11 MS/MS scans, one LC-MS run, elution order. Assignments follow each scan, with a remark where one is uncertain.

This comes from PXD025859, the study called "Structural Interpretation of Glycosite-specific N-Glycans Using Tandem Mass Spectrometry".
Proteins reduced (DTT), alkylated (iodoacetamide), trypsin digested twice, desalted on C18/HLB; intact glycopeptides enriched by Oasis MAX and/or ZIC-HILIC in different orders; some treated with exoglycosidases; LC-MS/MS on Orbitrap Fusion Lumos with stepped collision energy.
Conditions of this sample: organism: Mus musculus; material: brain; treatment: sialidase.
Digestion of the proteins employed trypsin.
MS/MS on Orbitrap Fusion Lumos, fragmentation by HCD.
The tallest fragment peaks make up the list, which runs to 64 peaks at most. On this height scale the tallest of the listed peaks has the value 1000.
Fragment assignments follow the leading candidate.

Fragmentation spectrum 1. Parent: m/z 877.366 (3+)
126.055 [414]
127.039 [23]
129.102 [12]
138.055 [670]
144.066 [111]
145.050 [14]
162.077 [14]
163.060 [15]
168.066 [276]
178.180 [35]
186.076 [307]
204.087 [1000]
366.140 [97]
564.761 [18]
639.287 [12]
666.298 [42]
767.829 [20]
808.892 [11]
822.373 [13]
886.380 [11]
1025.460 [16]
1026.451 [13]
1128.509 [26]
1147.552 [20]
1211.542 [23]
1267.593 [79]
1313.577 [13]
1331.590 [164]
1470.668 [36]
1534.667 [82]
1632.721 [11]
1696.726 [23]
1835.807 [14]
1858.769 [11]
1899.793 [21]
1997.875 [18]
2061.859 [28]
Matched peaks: none
Top candidate: unidentified
Measured neutral mass: 2629.076 Da

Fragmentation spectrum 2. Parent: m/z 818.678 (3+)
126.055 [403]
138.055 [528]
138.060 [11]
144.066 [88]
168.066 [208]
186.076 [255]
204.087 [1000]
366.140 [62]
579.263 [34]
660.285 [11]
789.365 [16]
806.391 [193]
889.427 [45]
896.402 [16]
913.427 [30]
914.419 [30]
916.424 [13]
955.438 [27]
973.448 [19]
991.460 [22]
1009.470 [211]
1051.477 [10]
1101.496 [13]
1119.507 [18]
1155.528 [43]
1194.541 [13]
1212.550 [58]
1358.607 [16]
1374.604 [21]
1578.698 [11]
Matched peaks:
ion	m/z
ox HexNAc fragment	138.055
ox HexNAc fragment	144.066
ox HexNAc-2H2O	168.066
ox HexNAc-H2O	186.076
ox HexNAc	204.087
ox HexHexNAc	366.140
y5	579.263
b6	660.285
Y0	806.391
Y1	1009.470
Y1+Fuc	1155.528
Y2	1212.550
Y2+Fuc	1358.607
Y3	1374.604
Top candidate: NISSEEK with an N-glycan of about 1648 Da, composition not settled
ID confidence: probable, 90%
Measured neutral mass: 2453.012 Da

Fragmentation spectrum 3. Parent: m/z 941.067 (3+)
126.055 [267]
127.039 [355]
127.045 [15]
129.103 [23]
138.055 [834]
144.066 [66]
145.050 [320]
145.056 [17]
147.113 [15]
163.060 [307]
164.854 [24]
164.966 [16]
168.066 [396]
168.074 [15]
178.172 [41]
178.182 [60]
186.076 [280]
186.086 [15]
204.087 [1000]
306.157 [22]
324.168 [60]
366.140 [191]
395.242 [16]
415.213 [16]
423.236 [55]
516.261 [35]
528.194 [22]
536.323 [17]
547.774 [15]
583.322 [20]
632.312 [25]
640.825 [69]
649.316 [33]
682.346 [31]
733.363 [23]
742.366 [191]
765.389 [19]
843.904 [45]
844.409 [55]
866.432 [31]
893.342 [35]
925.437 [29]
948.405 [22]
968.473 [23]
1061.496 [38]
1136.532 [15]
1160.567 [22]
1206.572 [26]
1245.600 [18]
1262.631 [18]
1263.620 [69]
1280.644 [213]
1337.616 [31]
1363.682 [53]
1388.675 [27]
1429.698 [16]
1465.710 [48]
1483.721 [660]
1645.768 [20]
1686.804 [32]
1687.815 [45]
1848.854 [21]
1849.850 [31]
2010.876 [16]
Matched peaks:
ion	m/z
y1-H2O	129.103
ox HexNAc fragment	138.055
ox HexNAc fragment	144.066
y1	147.113
ox HexNAc-2H2O	168.066
ox HexNAc-H2O	186.076
ox HexNAc	204.087
b3-H2O	306.157
b3	324.168
ox HexHexNAc	366.140
a4	395.242
y3	415.213
b4	423.236
y4	516.261
ox Hex2HexNAc	528.194
b5	536.323
y9++	547.774
Y0++	640.825
Y1++	742.366
b7	765.389
Y2++	843.904
Y2++ isotope	844.409
b8	866.432
Y0	1280.644
Y1	1483.721
Y2	1686.804
Y2 isotope	1687.815
Y3	1848.854
Y3 isotope	1849.850
Top candidate: VSHVLN(+1540.53)DTHMK
ID confidence: probable, 90%
Molecular formula: C112H185N19O62S | Theoretical neutral mass: 2820.1628 Da | Bonds covered: 7 of 10 | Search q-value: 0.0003 | Measured neutral mass: 2820.179 Da | Order taken from the database: V1-S2, N6-D7, H9-M10

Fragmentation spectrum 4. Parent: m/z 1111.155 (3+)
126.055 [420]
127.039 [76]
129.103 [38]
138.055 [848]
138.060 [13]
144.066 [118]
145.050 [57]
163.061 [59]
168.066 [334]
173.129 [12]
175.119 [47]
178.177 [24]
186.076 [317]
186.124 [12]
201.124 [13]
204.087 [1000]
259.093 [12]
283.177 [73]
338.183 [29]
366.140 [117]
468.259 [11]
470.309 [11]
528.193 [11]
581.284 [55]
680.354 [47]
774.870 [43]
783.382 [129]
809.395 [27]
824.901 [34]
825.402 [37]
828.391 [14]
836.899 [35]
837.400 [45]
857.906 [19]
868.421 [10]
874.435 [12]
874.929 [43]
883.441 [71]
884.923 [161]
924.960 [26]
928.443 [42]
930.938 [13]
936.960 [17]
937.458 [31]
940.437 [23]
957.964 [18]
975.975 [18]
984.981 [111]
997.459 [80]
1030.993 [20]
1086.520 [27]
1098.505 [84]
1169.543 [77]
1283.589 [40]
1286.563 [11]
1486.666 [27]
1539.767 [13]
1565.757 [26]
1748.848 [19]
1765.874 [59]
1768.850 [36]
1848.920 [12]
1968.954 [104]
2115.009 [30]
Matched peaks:
ion	m/z
ox HexNAc fragment	138.055
ox HexNAc fragment	144.066
ox HexNAc-2H2O	168.066
a2	173.129
y1	175.119
ox HexNAc-H2O	186.076
int GK	186.124
b2	201.124
ox HexNAc	204.087
int PGK	283.177
y2	338.183
ox HexHexNAc	366.140
int PGKNA	468.259
ox Hex2HexNAc	528.193
y4	581.284
y5	680.354
y14-NH3++	774.870
y14++	783.382
y6	809.395
Y0++	883.441
y7	940.437
Y1++	984.981
y8	997.459
b11	1086.520
y9	1098.505
y10	1169.543
y11	1283.589
y14	1565.757
Y0	1765.874
Y1	1968.954
Y1+Fuc	2115.009
Top candidate: ISPGKN(+1565.56)ATGMEVGWYR
ID confidence: probable, 90%
Molecular formula: C138H219N25O67S | Theoretical neutral mass: 3330.4219 Da | Bonds covered: 11 of 15 | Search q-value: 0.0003 | Measured neutral mass: 3330.443 Da | Order taken from the database: I1-S2, P3-K5, G13-W14

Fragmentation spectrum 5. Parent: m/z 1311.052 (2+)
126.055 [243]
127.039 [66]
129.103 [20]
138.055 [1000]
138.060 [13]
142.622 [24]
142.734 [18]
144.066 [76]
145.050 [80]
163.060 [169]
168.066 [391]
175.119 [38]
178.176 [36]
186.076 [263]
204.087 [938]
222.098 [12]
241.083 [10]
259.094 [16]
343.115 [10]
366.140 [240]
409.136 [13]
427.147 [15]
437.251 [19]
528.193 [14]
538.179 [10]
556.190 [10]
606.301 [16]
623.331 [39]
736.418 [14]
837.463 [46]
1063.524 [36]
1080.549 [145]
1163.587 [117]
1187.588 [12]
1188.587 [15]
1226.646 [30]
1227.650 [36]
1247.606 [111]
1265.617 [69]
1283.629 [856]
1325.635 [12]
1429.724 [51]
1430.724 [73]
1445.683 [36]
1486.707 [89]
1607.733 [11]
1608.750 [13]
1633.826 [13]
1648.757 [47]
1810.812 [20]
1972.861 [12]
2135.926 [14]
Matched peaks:
ion	m/z
ox HexNAc fragment	138.055
ox HexNAc fragment	144.066
ox HexNAc-2H2O	168.066
y1	175.119
ox HexNAc-H2O	186.076
ox HexNAc	204.087
ox HexHexNAc	366.140
y3	437.251
ox Hex2HexNAc	528.193
y4-NH3	606.301
y4	623.331
y5	736.418
y6	837.463
Y0	1080.549
Y1	1283.629
Y2	1486.707
Y3	1648.757
Y4	1810.812
Y5	1972.861
Top candidate: NETIWYVR with an N-glycan of about 1541 Da, composition not settled
ID confidence: probable, 90%
Measured neutral mass: 2620.089 Da

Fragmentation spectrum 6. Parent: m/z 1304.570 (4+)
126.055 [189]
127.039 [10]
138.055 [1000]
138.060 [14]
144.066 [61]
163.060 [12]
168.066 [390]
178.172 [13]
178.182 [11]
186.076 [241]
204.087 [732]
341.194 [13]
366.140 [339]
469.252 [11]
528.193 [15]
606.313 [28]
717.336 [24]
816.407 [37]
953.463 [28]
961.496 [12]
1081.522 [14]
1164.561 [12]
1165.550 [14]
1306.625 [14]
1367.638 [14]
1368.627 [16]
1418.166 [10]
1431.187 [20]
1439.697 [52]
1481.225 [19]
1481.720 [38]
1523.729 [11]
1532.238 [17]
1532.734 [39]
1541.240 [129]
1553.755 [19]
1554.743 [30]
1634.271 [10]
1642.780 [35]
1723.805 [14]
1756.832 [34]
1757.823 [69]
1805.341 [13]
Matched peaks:
ion	m/z
ox HexNAc fragment	138.055
ox HexNAc fragment	144.066
ox HexNAc-2H2O	168.066
ox HexNAc-H2O	186.076
ox HexNAc	204.087
y3	341.194
ox HexHexNAc	366.140
y4	469.252
ox Hex2HexNAc	528.193
y5	606.313
b6	717.336
b7	816.407
b8	953.463
y8	961.496
b10	1081.522
b11-H2O	1164.561
Y0++	1439.697
Y1++	1541.240
Y2++	1642.780
Y3++	1723.805
Top candidate: VFFGEHVHGATIN(+2336.85)FTMENQIHQHGK
ID confidence: probable, 90%
Molecular formula: C219H336N44O100S | Theoretical neutral mass: 5214.2280 Da | Bonds covered: 8 of 24 | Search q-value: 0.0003 | Measured neutral mass: 5214.251 Da | Order taken from the database: V1-H6, G9-A10, T11-E17, N18-I20, H23-K25

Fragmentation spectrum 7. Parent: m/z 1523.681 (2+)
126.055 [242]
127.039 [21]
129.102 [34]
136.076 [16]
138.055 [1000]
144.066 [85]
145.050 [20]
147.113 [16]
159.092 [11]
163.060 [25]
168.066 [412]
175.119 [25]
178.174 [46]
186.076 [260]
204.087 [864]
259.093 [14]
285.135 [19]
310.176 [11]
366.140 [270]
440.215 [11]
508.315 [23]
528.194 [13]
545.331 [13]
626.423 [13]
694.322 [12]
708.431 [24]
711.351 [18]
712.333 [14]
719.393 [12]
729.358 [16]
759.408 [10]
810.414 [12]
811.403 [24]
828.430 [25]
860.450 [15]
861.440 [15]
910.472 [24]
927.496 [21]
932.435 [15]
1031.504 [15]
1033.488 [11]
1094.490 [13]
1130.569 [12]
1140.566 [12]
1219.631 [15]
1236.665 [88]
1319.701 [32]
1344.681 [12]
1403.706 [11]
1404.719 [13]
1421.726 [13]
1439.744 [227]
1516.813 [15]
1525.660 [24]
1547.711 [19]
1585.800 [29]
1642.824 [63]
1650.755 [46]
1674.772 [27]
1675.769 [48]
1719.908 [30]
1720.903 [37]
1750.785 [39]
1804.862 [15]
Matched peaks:
ion	m/z
y1-H2O	129.102
imm Y	136.076
ox HexNAc fragment	138.055
ox HexNAc fragment	144.066
y1	147.113
imm W	159.092
ox HexNAc-2H2O	168.066
ox HexNAc-H2O	186.076
ox HexNAc	204.087
y2	310.176
ox HexHexNAc	366.140
y4	508.315
ox Hex2HexNAc	528.194
y6	708.431
b6-H2O	711.351
b6-NH3	712.333
b6	729.358
b7-H2O	810.414
b7-NH3	811.403
b7	828.430
b8-NH3	910.472
b8	927.496
Y0	1236.665
Y1	1439.744
Y1+Fuc	1585.800
Y2	1642.824
Top candidate: WINDTVVVYK, glycosylated (about 1810 Da of glycan, composition uncertain)
ID confidence: probable, 90%
Measured neutral mass: 3045.347 Da

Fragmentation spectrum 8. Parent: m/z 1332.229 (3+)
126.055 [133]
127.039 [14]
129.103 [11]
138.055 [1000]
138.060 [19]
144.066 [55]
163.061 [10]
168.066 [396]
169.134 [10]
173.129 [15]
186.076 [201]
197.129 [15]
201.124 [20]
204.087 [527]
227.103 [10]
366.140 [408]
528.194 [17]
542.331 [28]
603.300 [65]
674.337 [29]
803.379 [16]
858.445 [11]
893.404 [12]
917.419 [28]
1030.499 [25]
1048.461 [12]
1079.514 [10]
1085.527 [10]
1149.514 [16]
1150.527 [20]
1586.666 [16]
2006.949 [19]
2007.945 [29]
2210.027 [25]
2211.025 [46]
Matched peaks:
ion	m/z
y1-H2O	129.103
ox HexNAc fragment	138.055
ox HexNAc fragment	144.066
ox HexNAc-2H2O	168.066
int IS-CO	173.129
ox HexNAc-H2O	186.076
int IS	201.124
ox HexNAc	204.087
int PE	227.103
ox HexHexNAc	366.140
ox Hex2HexNAc	528.194
y5	603.300
y6	674.337
y7	803.379
b8	858.445
y8	917.419
y9	1048.461
y10	1149.514
y10 isotope	1150.527
Y0	2006.949
Y0 isotope	2007.945
Y1	2210.027
Y1 isotope	2211.025
Top candidate: AVISMLN(+1987.71)ETMNEAPEETK
ID confidence: probable, 90%
Molecular formula: C159H264N26O87S2 | Theoretical neutral mass: 3993.6475 Da | Bonds covered: 6 of 17 | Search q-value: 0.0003 | Measured neutral mass: 3993.665 Da | Order taken from the database: A1-E8, P14-K18

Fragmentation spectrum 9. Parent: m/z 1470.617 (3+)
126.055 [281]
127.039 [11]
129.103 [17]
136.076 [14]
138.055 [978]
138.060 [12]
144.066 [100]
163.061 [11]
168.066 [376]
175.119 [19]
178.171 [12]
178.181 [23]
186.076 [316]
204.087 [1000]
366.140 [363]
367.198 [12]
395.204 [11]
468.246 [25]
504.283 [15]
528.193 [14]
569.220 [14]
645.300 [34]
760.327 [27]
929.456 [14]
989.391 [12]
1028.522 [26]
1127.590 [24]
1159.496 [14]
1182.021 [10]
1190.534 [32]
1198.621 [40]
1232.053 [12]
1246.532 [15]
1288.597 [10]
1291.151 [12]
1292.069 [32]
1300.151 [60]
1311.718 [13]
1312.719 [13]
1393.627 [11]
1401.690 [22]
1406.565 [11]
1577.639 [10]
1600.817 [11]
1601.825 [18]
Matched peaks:
ion	m/z
imm Y	136.076
ox HexNAc fragment	138.055
ox HexNAc fragment	144.066
ox HexNAc-2H2O	168.066
y1	175.119
ox HexNAc-H2O	186.076
ox HexNAc	204.087
ox HexHexNAc	366.140
y3	395.204
b4	504.283
ox Hex2HexNAc	528.193
y5	645.300
y6	760.327
y8	989.391
y10	1159.496
Y0++	1190.534
y11	1246.532
Y1++	1292.069
Y2++	1393.627
y12	1406.565
y14	1577.639
Top candidate: FKLDWLGN(+2028.74)C(+57.02)SGLNDDSYGYR with an M+1 precursor
ID confidence: probable, 90%
Molecular formula: C183H278N34O89S | Theoretical neutral mass: 4407.7994 Da | Bonds covered: 10 of 19 | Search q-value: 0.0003 | Measured neutral mass: 4408.829 Da (M+1 peak) | Order taken from the database: F1-D4, W5-L6, G7-N8, G11-L12, N13-D14, S16-Y17, G18-Y19

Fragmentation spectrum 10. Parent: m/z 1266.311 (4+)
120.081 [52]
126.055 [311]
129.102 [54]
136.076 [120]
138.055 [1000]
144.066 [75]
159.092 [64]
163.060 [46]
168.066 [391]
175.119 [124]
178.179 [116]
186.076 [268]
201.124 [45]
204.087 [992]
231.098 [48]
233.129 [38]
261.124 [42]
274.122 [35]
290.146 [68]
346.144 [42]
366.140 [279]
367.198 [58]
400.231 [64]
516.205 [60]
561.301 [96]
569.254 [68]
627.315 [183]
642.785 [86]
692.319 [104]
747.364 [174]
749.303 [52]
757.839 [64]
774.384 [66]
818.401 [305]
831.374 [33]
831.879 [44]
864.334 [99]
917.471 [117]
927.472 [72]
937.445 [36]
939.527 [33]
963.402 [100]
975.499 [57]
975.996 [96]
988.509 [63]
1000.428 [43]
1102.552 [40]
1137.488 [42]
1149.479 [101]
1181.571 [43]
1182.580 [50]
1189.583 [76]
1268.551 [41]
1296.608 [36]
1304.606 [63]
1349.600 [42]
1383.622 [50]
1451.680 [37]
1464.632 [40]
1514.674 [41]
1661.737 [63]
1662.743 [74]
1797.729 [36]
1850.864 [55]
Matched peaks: none
Top candidate: unassigned
Measured neutral mass: 5061.215 Da

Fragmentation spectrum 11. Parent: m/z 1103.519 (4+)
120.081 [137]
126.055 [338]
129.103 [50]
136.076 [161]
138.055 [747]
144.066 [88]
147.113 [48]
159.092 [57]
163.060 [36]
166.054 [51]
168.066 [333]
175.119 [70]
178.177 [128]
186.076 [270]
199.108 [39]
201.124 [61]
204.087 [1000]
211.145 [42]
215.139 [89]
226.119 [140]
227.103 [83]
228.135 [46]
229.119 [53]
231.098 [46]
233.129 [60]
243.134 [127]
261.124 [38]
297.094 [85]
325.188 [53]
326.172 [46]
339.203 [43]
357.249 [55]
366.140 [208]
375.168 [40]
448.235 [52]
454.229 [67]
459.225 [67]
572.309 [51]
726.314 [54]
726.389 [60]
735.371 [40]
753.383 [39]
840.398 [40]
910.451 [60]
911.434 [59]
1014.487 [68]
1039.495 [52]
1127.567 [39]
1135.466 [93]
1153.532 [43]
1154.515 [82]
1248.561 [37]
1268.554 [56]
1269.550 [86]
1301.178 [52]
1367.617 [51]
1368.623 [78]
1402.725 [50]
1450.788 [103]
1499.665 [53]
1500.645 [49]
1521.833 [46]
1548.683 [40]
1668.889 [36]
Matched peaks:
ion	m/z
imm F	120.081
ox HexNAc fragment	138.055
ox HexNAc fragment	144.066
ox HexNAc-2H2O	168.066
y1	175.119
ox HexNAc-H2O	186.076
int LS	201.124
ox HexNAc	204.087
int PI	211.145
int LE-CO	215.139
b3-H2O	226.119
int NL	228.135
int VE	229.119
int LE	243.134
ox HexHexNAc	366.140
y9	1014.487
y10	1127.567
Y0++	1301.178
Y1++	1402.725
y13	1450.788
y14	1521.833
y15	1668.889
Top candidate: ATAFNLSVEFAPIILLESHC(+57.02)AAAR with an N-glycan of about 1810 Da, composition not settled
ID confidence: probable, 90%
Measured neutral mass: 4410.047 Da